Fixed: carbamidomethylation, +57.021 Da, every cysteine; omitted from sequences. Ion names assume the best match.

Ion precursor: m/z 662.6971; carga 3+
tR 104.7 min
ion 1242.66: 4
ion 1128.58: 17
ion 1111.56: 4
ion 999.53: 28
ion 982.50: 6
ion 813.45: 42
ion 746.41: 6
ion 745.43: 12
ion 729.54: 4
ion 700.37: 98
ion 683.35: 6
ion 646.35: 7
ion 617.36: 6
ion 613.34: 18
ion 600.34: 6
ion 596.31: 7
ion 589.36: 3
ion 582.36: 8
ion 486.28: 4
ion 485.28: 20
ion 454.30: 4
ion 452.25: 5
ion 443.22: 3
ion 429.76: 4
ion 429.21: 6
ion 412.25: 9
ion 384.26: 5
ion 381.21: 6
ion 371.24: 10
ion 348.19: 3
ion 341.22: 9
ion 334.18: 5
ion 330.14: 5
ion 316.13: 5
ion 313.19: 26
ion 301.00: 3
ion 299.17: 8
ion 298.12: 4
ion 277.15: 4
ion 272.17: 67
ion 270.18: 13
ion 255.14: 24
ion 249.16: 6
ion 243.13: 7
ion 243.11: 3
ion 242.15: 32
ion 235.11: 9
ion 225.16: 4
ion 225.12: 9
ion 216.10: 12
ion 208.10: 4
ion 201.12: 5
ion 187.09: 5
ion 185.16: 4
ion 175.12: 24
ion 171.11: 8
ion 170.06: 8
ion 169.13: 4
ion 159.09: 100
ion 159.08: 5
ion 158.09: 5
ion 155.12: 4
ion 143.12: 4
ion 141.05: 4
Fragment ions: {"175.12": "y(1)", "272.17": "y(2)", "371.24": "y(3)", "485.28": "y(4)", "613.34": "y(5)", "700.37": "y(6)", "813.45": "y(7)", "999.53": "y(8)", "1128.58": "y(9)", "242.15": "b(2)", "313.19": "b(3)", "412.25": "b(4)", "582.36": "b(6)", "745.43": "b(7)", "158.09": "y(1)-NH3", "255.14": "y(2)-NH3", "596.31": "y(5)-NH3", "683.35": "y(6)-NH3", "982.50": "y(8)-NH3", "1111.56": "y(9)-NH3", "225.12": "b(2)-NH3", "384.26": "a(4)", "143.12": "AV-CO internal", "171.11": "AV internal", "201.12": "LS internal", "216.10": "SQ internal", "235.11": "AY internal", "243.11": "QN internal", "243.13": "IE internal", "249.16": "YI-CO internal", "270.18": "AVV internal", "277.15": "YI internal", "298.12": "EW-H2O internal", "299.17": "QAV internal", "316.13": "EW internal", "330.14": "SQN internal", "334.18": "VAY internal", "341.22": "AVVA internal", "348.19": "AYI internal", "429.21": "IEW internal", "443.22": "LSQN internal", "159.09": "Imm-W"}
Candidate: LQAVVAYIEWLSQNVPR (prob. 99%)
Modified residues: none
Theoretical neutral mass: 1985.0734 Da
Bond coverage: 14 of 16
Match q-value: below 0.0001
Neutral mass: 1985.069 Da

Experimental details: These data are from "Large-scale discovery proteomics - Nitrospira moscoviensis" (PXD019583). Sampled organism(s): Nitrospira moscoviensis. Conditions of this sample: run type: fraction series; strain: M-1; genome: NZ_CP011801.1; material: cells; medium: NOB mineral salts medium with nitrite; setting: membrane bioreactor, steady state; extract: soluble protein fraction, high pH reversed-phase fractionated; fraction: high pH fraction 8. Protease: trypsin. Spectra from Q Exactive.